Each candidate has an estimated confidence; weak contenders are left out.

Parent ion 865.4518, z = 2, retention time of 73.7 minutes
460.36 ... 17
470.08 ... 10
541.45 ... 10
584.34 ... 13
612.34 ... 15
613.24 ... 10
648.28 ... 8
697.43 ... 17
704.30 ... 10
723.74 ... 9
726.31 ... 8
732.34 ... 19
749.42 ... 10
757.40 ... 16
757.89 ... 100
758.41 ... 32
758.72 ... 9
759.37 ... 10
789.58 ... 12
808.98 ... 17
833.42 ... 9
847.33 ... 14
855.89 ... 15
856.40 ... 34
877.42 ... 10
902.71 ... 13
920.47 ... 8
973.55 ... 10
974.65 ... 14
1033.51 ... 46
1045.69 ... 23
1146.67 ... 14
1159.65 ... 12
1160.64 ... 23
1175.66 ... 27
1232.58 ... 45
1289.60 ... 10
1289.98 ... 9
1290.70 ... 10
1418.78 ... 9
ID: LPTSGQIGVNDLAETSK (probable)
Mods: none | Formula: C73H124N20O28 | Monoisotopic mass: 1728.8894 Da | Precursor mass error: -0.2 ppm | Explained intensity: 24% | Backbone bonds with an ion: 6 of 16 | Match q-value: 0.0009 | Organism: Prymnesium parvum
Assignments: y10 at 1033.51, precursor-H2O++ at 856.40, b7 at 697.43, y16++ at 808.98, y11 at 1146.67, b6 at 584.34, y8 at 877.42, y14 at 1418.78, y6 at 648.28

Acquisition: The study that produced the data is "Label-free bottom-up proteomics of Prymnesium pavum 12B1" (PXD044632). Taxonomy: Prymnesium parvum. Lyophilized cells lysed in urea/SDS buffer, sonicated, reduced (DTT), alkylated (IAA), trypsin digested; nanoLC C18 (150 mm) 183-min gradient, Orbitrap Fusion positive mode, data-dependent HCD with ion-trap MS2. The sample: strain: 12B1; material: lyophilized cell pellet; extract: tryptic peptides (urea/SDS lysate). Proteolysis was carried out with trypsin. Instrument: Orbitrap Fusion; fragmentation: CID. Fragment m/z values are accurate only to about 0.5.